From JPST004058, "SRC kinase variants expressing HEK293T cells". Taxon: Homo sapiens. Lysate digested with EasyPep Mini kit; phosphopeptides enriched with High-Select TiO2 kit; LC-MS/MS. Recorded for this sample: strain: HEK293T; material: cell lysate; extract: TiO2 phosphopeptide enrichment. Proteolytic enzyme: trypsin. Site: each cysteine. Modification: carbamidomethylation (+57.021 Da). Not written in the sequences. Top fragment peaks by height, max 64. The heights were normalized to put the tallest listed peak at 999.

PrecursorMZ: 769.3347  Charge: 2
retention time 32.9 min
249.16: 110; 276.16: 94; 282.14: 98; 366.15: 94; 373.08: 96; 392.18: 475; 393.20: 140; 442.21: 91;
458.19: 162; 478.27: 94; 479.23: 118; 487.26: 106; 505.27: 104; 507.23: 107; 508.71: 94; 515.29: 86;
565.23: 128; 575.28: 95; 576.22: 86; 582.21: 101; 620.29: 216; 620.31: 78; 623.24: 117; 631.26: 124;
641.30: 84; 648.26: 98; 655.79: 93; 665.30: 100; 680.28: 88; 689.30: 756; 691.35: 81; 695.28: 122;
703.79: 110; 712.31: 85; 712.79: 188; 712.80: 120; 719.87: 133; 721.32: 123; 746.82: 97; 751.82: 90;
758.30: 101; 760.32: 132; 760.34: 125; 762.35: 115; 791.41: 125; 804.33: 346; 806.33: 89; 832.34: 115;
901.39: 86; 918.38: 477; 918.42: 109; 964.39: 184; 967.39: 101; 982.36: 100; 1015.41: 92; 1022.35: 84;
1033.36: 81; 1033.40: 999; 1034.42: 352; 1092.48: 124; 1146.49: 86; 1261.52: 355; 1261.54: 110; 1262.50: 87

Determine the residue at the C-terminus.
The residue is arginine (R).

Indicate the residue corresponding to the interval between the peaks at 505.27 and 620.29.
Observed difference: 115.02. Matching residue: aspartate (D). Residue mass: 115.03.

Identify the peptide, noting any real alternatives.
* LYDLDNDGY(ph)ITR (0.99)

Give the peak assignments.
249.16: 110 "a2"; 276.16: 94 "y2"; 282.14: 98 "unknown"; 366.15: 94 "unknown"; 373.08: 96 "unknown"; 392.18: 475 "b3"; 393.20: 140 "unknown"; 442.21: 91 "unknown";
458.19: 162 "internal DLDN"; 478.27: 94 "unknown"; 479.23: 118 "unknown"; 487.26: 106 "b4-H2O"; 505.27: 104 "b4"; 507.23: 107 "unknown"; 508.71: 94 "unknown"; 515.29: 86 "unknown";
565.23: 128 "y9-NH3^2+"; 575.28: 95 "unknown"; 576.22: 86 "unknown"; 582.21: 101 "unknown"; 620.29: 216 "b5"; 620.31: 78 "unknown"; 623.24: 117 "unknown"; 631.26: 124 "y10^2+";
641.30: 84 "unknown"; 648.26: 98 "unknown"; 655.79: 93 "unknown"; 665.30: 100 "unknown"; 680.28: 88 "unknown"; 689.30: 756 "y5"; 691.35: 81 "unknown"; 695.28: 122 "unknown";
703.79: 110 "y11-H2O^2+"; 712.31: 85 "unknown"; 712.79: 188 "y11^2+"; 712.80: 120 "unknown"; 719.87: 133 "unknown"; 721.32: 123 "unknown"; 746.82: 97 "unknown"; 751.82: 90 "unknown";
758.30: 101 "unknown"; 760.32: 132 "parent-H2O^2+"; 760.34: 125 "unknown"; 762.35: 115 "unknown"; 791.41: 125 "unknown"; 804.33: 346 "y6"; 806.33: 89 "unknown"; 832.34: 115 "b7-NH3";
901.39: 86 "unknown"; 918.38: 477 "y7"; 918.42: 109 "unknown"; 964.39: 184 "unknown"; 967.39: 101 "unknown"; 982.36: 100 "unknown"; 1015.41: 92 "y8-H2O"; 1022.35: 84 "unknown";
1033.36: 81 "unknown"; 1033.40: 999 "y8"; 1034.42: 352 "unknown"; 1092.48: 124 "unknown"; 1146.49: 86 "y9"; 1261.52: 355 "y10"; 1261.54: 110 "unknown"; 1262.50: 87 "b10"

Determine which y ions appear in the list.
y2, y5, y6, y7, y8, y9, y10 and y11.

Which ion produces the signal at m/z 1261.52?
At m/z 1261.52: y10, corresponding to the last 10 residues (DLDNDGYITR), charge 1+.

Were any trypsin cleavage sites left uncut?
No site was missed.

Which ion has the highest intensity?
The ion observed at m/z 1033.40 is y8. It represents the last 8 residues (DNDGYITR), charge 1+.